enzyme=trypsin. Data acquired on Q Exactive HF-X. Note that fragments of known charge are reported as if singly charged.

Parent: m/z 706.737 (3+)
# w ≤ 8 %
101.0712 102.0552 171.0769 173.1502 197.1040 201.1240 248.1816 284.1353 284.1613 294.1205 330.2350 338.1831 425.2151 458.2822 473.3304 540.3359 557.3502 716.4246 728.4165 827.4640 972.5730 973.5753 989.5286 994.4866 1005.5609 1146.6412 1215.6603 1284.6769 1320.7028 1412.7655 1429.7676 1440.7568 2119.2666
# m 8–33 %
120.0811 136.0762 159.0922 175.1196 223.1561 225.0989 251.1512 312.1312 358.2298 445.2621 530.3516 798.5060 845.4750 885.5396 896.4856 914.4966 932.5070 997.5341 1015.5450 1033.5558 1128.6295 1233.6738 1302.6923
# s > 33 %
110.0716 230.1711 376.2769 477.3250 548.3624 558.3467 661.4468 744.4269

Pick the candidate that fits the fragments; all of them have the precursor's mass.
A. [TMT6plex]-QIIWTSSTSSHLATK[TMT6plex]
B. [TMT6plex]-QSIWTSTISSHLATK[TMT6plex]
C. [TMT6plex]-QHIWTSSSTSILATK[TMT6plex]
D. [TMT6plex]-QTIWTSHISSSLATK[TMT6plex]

Select B ([TMT6plex]-QSIWTSTISSHLATK[TMT6plex]). Looking at matched b and y ions, we get 11 for A, 17 for B, 5 for C and 5 for D.

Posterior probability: 0.99
Peaks accounted for:
- imm. H, 110.0716
- y3, 548.3624
- whole tag, 230.1711
- y4, 661.4468
- b3, 558.3467
- y2, 477.3250
- b4, 744.4269
- y1, 376.2769
- b5, 845.4750
- b7-H2O, 1015.5450
- y5, 798.5060
- imm. W, 159.0922
- b2, 445.2621
- b7, 1033.5558
- b10-H2O, 1302.6923
- a3, 530.3516
- b6, 932.5070
- b1, 358.2298
- b6-H2O, 914.4966
- b9, 1233.6738
- int(SH), 225.0989
- int(HL), 251.1512
- int(HL-CO), 223.1561
- b8-H2O, 1128.6295
- int(SSH), 312.1312
- y6, 885.5396
- y7 isotope, 973.5753
- int(SH-CO), 197.1040
- y7, 972.5730
- b8, 1146.6412
- b10, 1320.7028
- b9-H2O, 1215.6603
- b3-H2O, 540.3359
- b5-H2O, 827.4640
- a1, 330.2350
- a7, 1005.5609
- int(SHL), 338.1831
- int(ISSH), 425.2151
- imm. Q, 101.0712
- int(SI), 201.1240
- int(SSH-H2O), 294.1205